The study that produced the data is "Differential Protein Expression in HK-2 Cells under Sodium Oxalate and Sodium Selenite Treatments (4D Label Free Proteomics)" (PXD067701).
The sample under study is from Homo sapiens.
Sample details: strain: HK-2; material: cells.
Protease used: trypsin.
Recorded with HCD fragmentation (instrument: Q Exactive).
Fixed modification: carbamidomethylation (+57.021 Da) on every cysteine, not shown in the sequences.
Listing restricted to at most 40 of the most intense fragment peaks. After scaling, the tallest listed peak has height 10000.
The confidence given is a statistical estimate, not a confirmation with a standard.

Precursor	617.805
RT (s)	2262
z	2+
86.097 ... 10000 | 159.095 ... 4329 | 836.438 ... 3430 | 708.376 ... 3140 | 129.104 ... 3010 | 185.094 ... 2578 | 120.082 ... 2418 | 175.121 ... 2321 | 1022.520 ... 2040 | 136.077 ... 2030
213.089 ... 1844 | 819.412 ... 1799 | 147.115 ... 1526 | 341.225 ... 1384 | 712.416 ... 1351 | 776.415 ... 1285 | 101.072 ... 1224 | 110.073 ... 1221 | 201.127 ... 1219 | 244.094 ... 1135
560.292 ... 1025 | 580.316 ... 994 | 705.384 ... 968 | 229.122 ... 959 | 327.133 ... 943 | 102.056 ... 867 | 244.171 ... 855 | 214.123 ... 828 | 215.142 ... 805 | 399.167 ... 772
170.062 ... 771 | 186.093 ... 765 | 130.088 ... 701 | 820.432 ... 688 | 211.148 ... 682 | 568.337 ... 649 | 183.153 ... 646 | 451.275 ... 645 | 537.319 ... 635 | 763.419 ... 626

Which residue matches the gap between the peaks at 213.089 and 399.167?
Subtraction gives 186.078, which matches the residue mass of tryptophan (W) (186.079).

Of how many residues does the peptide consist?
It contains 9 residues.

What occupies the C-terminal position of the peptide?
Arginine, i.e. R.

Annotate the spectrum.
175.121	y1 +R
451.275	y3 +LY
580.316	y4 +E
708.376	y5 +Q
836.438	y6 +Q
1022.520	y7 +W
560.292	y8++ +P
213.089	b2 +DP
399.167	b3 +W
819.412	y6-NH3
185.094	a2
86.097	imm L/I
101.072	imm Q
102.056	imm E
136.077	imm Y
159.095	imm W

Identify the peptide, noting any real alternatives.
DPWQQELYR (0.99)